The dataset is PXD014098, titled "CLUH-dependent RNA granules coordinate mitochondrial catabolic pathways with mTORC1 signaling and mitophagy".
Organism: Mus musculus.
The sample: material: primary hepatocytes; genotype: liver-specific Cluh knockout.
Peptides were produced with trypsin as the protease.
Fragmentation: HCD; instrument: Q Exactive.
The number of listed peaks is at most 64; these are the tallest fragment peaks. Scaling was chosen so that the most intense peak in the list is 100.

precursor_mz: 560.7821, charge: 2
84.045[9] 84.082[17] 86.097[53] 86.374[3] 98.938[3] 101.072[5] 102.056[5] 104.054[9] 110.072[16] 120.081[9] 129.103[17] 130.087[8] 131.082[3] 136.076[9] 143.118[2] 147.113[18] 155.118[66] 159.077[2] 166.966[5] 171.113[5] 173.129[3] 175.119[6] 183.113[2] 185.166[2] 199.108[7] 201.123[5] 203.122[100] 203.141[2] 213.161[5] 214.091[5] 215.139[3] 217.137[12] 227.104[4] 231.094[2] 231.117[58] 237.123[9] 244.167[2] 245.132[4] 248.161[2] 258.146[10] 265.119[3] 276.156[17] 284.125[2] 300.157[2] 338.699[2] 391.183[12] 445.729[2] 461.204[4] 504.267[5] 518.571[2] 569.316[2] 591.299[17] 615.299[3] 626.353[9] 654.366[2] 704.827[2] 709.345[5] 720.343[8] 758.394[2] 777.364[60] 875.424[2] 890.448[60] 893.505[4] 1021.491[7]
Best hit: VMIGESIDEK
How sure: 0.99
Mods: none
Formula: C47H81N11O18S
Error: +1.3 ppm
Matched intensity: 71%
Bonds covered: 9 of 9
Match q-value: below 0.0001
Source protein: Carbamoyl-phosphate synthase [ammonia], mitochondrial (Cps1, Q8C196)
Position in protein: 1282-1291
Taxon: Mus musculus
Precursor neutral mass: 1119.550 Da
Order not shown by the fragments: none
Labelled peaks: 84.05: imm. E-H2O, 84.08: imm. K-NH3, 86.10: imm. L/I, 102.06: imm. E, 104.05: imm. M, 129.10: y1-H2O, 130.09: y1-NH3, 143.12: internal IG-CO, 147.11: y1, 171.11: internal IG, 173.13: internal SI-CO, 183.11: internal SI-H2O, 201.12: internal SI, 203.12: a2, 217.14: internal MI-CO, 231.12: b2, 245.13: internal MI, 258.15: y2-H2O, 276.16: y2, 300.16: internal IGE, 391.18: y3, 445.73: y8 2+, 504.27: y4, 591.30: y5, 720.34: y6, 777.36: y7, 890.45: y8, 1021.49: y9